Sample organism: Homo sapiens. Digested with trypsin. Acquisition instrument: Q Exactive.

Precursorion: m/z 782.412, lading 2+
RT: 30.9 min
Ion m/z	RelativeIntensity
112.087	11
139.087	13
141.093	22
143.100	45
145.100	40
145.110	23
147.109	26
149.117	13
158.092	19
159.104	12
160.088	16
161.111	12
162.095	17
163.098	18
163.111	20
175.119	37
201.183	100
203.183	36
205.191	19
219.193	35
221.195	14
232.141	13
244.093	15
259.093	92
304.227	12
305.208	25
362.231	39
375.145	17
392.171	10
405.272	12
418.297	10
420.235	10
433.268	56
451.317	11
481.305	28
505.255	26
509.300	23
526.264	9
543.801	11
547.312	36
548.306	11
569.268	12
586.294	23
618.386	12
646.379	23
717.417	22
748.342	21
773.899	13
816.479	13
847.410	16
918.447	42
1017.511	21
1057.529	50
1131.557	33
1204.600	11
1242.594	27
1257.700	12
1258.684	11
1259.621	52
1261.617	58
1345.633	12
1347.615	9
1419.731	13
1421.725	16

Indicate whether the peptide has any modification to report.
Yes. Modification list: an iTRAQ 8-plex tag on the N-terminus and carbamidomethylation on C9.

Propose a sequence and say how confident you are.
(itraq8)-QNVAVNELC(cam)GR
P(correct): 99%

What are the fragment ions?
175.119	y1
232.141	y2
392.171	y3
505.255	y4
748.342	y6
847.410	y7
918.447	y8
1017.511	y9
1131.557	y10
433.268	b1
547.312	b2
646.379	b3
717.417	b4
816.479	b5
158.092	y1-NH3
375.145	y3-NH3
405.272	a1
618.386	a3
773.899	prec-NH3²⁺
112.087	imm R-NH3

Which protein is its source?
Zyxin (ZYX, Q15942), residues 376 to 386.

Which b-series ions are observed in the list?
b1, b2, b3, b4 and b5.

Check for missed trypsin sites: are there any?
None.

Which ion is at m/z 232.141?
m/z 232.141 is y2: the last 2 residues (GR), charge 1+.